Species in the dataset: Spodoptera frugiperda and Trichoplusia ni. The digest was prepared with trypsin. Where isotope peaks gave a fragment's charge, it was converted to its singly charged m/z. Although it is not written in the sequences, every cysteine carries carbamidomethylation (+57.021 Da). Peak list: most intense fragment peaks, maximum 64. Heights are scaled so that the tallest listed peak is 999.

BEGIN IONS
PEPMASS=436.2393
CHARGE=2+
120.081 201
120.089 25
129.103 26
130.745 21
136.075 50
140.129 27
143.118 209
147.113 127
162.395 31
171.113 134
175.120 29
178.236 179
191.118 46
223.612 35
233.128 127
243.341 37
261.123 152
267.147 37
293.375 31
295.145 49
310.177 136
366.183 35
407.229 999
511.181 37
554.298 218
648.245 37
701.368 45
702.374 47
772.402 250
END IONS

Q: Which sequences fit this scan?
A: VAFFPYK [0.99]

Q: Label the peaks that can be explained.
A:
  407.23 y(3)
  772.40 y(6)
  554.30 y(4)
  143.12 a(2)
  120.08 immonium F
  261.12 internal-PY
  310.18 y(2)
  171.11 b(2)
  147.11 y(1)
  233.13 internal-PY-CO
  136.08 immonium Y
  295.15 internal-FF
  701.37 y(5)
  366.18 internal-AFF
  129.10 y(1)-H2O

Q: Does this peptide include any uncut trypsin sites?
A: No missed sites.

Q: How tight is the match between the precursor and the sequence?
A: The mass error is +0.1 ppm, as the calculated m/z is 436.2393.

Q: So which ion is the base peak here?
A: The peak at m/z 407.229 is y(3): the last 3 residues (PYK), charge 1+.

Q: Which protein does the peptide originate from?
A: LOW QUALITY PROTEIN: RNA polymerase-associated protein LEO1-like (LOC113501452, A0A7E5WD96, Trichoplusia ni), residues 583 to 589 (not unique: other genes encoding it, 1).